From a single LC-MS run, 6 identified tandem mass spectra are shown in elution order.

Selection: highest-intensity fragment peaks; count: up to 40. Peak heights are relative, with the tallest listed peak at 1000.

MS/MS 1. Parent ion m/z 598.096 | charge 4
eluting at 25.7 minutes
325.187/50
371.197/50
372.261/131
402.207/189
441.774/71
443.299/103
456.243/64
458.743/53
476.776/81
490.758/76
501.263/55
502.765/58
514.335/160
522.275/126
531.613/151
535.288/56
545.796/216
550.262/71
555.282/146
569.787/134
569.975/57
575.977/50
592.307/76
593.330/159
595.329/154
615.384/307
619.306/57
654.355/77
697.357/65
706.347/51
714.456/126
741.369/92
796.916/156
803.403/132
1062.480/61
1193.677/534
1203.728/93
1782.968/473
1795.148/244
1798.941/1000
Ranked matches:
* GPERTIPITREEKPAVTAAPKK | 0.90
Matched intensity: 16% | Measured neutral mass: 2388.355 Da | Order taken from the database: G1-I6, P7-K13, P14-A15, P20-K22
Explained peaks: y3 372.261; y4 443.299; y5 514.335; y6 615.384; y7 714.456; y9++ 441.774; b6 654.355

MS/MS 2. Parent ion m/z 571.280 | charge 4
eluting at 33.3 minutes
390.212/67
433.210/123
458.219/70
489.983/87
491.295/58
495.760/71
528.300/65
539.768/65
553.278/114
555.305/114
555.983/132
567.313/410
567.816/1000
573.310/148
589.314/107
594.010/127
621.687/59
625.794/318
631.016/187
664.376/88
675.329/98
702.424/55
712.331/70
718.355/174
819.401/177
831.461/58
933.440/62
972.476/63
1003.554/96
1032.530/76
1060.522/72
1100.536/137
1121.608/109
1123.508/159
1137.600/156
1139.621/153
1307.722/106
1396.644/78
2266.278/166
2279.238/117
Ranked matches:
* YSHYKQATVGDVNTERPGM(+15.99)L | 0.85
Matched intensity: 23% | Protein: Acyl-CoA-binding protein (Cadr_000006694, A0A5N4E7I5) | Measured neutral mass: 2281.091 Da | Order taken from the database: Y1-V9, G10-D11, P17-L20
Explained peaks: y4 433.210; y5 589.314; y6 718.355; y7 819.401; y8 933.440; b9++ 539.768; b11++ 625.794; b12++ 675.329; y8-H2O++ 458.219; b9-H2O 1060.522

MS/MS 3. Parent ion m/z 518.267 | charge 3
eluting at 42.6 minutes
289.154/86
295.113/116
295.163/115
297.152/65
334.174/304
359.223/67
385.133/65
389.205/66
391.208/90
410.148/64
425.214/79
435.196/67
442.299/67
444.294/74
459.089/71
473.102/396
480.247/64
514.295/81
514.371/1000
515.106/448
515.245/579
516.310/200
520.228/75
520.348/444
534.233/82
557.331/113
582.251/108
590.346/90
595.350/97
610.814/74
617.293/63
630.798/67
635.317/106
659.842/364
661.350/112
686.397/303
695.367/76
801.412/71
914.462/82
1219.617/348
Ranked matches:
* YAVFDRDQNRVGL | 0.99
Matched intensity: 24% | Protein: Cathepsin D (Cadr_000030493, A0A5N4BY99) | Measured neutral mass: 1551.779 Da | Order taken from the database: F4-R6, Q8-N9, R10-L13
Explained peaks: y4 444.294; y6 686.397; y7 801.412; y10 1219.617; y11++ 659.842; y12++ 695.367; b3 334.174; internal-FDRD 534.233

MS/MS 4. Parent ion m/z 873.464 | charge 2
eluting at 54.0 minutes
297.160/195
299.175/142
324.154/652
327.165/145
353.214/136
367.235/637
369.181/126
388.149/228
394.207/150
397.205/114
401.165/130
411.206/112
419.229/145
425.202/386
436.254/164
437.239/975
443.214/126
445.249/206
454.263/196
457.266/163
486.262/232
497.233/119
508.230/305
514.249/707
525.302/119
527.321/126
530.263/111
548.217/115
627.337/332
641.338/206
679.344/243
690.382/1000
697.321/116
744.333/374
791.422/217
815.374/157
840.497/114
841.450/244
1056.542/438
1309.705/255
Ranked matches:
* LAENGRLSNTPGVISAF | 0.90
Matched intensity: 48% | Protein: ATP synthase peripheral stalk subunit OSCP, mitochondrial (Cadr_000001117, A0A5N4EK84) | Measured neutral mass: 1744.913 Da | Order taken from the database: L1-R6, L7-S8, P11-V13, S15-F17
Explained peaks: y3 324.154; y4 437.239; y7 690.382; y8 791.422; b6 641.338; b8 841.450; b10 1056.542; b13 1309.705; y4-H2O 419.229; internal-PGVI 367.235; internal-PGVIS 454.263; internal-PGVISA 525.302

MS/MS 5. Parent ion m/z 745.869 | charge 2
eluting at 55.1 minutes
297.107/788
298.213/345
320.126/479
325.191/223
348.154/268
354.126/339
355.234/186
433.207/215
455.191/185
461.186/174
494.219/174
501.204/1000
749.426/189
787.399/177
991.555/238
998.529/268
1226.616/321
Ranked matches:
* YTTGAVRQIFGDY | 0.90
Matched intensity: 56% | Protein: Myelin proteolipid protein (Cadr_000002872, A0A5N4C3B4) | Measured neutral mass: 1489.723 Da | Order taken from the database: Y1-T2, T3-A5, V6-I9, D12-Y13
Explained peaks: y2 297.107; y3 354.126; y4 501.204; y11 1226.616; b5 494.219; b3-H2O 348.154; internal-IFGD 433.207

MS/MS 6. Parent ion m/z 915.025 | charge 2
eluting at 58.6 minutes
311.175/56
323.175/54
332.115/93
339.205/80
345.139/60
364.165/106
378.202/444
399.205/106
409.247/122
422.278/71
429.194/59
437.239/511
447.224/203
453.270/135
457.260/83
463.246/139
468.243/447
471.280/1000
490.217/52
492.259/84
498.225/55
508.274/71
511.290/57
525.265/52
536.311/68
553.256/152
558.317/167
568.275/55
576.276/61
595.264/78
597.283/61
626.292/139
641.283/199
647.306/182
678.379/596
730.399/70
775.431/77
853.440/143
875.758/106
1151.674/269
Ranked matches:
* GLAPEPLPPVKATSPLIE | 0.90
Matched intensity: 52% | Protein: Ankyrin-2 (Ankyrin-2, A0A5N4EHI5) | Measured neutral mass: 1828.035 Da | Order taken from the database: G1-P4, P6-L7, P9-K11, A12-T13, P15-E18
Explained peaks: y4 471.280; y5 558.317; y7 730.399; y11 1151.674; b4 339.205; b5 468.243; b7 678.379; b8 775.431; y4-H2O 453.270; internal-PPVK 422.278; internal-PEPL 437.239

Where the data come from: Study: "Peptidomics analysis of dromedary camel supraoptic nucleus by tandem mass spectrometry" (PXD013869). Species: Camelus dromedarius. Seasonal peptidomics of the dromedary camel supraoptic nucleus, part of a study linking hypothalamo-neurohypophyseal system adaptation to summer dehydration. Tissue extracts from summer (n=3) and winter (n=4) animals were pooled by season, fractionated by HPLC, and peptide-containing fractions were characterized by LC-MS/MS for qualitative comparison. Conditions of this sample: run type: fraction series; material: supraoptic nucleus; setting: winter; extract: aqueous 2,5-dihydroxybenzoic acid extract, C18 HPLC fraction. Enzyme field: none; sample not digested. The instrument in this experiment was impact HD.